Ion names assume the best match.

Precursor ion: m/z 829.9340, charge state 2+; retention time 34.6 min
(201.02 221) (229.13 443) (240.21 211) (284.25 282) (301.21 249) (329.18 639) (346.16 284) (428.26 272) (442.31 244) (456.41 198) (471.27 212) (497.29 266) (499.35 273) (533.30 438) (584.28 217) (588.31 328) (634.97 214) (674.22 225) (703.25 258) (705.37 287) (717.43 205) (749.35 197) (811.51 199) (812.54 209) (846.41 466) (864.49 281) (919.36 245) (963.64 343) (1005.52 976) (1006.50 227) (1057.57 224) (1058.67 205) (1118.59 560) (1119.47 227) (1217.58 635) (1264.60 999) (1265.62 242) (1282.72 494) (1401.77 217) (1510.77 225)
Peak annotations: 533.30 (y5), 705.37 (y7), 1005.52 (y10), 1118.59 (y11), 1217.58 (y12), 1401.77 (y14), 329.18 (b4), 442.31 (b5), 346.16 (y3-NH3), 240.21 (b3-H2O), 301.21 (a4), 1006.50 (y10 13C), 1119.47 (y11 13C)
Interpretation: GSLAIVIGNEGN(deam)GISEK
Estimated confidence: 90%
Runners-up: none
Modifications: deamidation on N12; Molecular formula: C70H119N19O27; Calculated mass: 1657.8523 Da; Error: +0.7 ppm; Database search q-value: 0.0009; Residues whose order the peaks leave open: G1-L3, G8-E10, G11-N12, G13-K17

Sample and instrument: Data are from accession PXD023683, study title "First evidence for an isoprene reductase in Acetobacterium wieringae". Sample conditions: organism: enrichment culture (Acetobacterium wieringae and Comamonas sp.); material: cells; medium: H2/bicarbonate minimal medium; treatment: isoprene; time: 10 days. Protease: trypsin. Spectra were acquired by HCD fragmentation; the instrument was Orbitrap Fusion Lumos. Fragment tolerance: 0.5 m/z.